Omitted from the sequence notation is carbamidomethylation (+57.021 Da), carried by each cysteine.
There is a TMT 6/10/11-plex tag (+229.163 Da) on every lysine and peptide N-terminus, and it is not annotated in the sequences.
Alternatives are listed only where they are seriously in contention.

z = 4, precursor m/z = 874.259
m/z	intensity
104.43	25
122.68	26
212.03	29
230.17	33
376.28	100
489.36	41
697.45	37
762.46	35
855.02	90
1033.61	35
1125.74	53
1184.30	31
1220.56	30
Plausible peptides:
1. LKPLSQPGITVDIMNPQGITVASDAIK	tentative
Assignments:
376.28 y1+
489.36 y2+
762.46 y5+
1033.61 y8+
1125.74 b6+
230.17 cleaved tag

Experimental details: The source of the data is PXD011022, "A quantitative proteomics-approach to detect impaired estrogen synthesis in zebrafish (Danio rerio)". The sample analysed here came from Danio rerio. Sample details: material: testis; time: 21 days exposure. Proteolytic enzyme: trypsin. Which instrument? Q Exactive.